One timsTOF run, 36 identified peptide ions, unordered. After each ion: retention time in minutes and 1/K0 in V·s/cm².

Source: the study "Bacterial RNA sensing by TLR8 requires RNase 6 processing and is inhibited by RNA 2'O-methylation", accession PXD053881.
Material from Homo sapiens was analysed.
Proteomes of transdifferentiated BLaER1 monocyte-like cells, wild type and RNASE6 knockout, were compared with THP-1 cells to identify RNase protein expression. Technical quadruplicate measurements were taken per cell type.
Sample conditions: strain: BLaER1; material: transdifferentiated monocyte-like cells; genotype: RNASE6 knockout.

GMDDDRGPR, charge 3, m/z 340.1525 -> 1/K0 0.675, RT 4.5 min
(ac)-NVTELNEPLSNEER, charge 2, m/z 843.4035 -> 1/K0 1.032, RT 48.8 min
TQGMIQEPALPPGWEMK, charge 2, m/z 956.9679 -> 1/K0 1.121, RT 73.9 min
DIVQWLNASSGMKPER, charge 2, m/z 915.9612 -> 1/K0 1.142, RT 73.0 min
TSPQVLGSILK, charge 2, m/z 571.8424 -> 1/K0 0.880, RT 59.0 min
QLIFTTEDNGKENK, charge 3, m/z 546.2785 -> 1/K0 0.817, RT 25.4 min
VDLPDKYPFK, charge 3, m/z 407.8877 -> 1/K0 0.724, RT 47.2 min
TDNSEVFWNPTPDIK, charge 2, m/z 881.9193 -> 1/K0 1.029, RT 69.0 min
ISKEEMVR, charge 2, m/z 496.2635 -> 1/K0 0.839, RT 7.5 min
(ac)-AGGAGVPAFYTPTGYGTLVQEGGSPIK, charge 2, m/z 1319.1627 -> 1/K0 1.330, RT 81.4 min
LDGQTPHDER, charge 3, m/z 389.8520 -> 1/K0 0.736, RT 5.7 min
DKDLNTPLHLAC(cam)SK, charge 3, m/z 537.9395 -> 1/K0 0.820, RT 30.3 min
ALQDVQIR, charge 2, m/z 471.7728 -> 1/K0 0.807, RT 25.3 min
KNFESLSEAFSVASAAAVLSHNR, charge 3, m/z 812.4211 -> 1/K0 1.086, RT 79.8 min
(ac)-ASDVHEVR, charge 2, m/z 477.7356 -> 1/K0 0.819, RT 6.4 min
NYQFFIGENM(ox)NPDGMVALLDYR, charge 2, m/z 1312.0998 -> 1/K0 1.326, RT 88.9 min
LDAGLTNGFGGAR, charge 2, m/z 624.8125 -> 1/K0 0.906, RT 44.0 min
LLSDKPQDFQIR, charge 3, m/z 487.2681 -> 1/K0 0.824, RT 42.7 min
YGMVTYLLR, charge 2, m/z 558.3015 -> 1/K0 0.893, RT 68.1 min
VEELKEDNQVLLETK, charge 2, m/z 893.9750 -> 1/K0 1.167, RT 39.4 min
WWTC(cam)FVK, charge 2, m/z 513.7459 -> 1/K0 0.835, RT 65.8 min
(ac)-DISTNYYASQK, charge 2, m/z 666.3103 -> 1/K0 0.972, RT 35.8 min
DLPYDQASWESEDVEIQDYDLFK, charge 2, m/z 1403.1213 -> 1/K0 1.344, RT 88.2 min
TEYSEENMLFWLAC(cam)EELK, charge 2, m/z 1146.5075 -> 1/K0 1.240, RT 91.3 min
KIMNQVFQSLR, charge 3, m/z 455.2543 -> 1/K0 0.781, RT 45.5 min
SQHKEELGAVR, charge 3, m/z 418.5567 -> 1/K0 0.705, RT 6.0 min
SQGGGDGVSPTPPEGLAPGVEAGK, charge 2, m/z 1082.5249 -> 1/K0 1.162, RT 47.5 min
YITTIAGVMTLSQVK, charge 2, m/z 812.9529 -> 1/K0 1.135, RT 77.8 min
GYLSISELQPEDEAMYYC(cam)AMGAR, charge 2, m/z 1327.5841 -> 1/K0 1.323, RT 83.8 min
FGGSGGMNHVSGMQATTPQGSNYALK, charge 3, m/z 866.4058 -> 1/K0 0.948, RT 44.1 min
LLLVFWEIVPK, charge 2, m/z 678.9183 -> 1/K0 0.966, RT 92.6 min
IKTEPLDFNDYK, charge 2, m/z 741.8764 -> 1/K0 0.990, RT 44.7 min
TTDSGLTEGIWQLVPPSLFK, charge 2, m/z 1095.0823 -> 1/K0 1.223, RT 93.4 min
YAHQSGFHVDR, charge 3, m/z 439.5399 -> 1/K0 0.770, RT 8.2 min
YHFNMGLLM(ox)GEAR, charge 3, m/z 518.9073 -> 1/K0 0.773, RT 60.0 min
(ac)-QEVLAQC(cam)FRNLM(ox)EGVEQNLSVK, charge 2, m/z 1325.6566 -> 1/K0 1.329, RT 89.7 min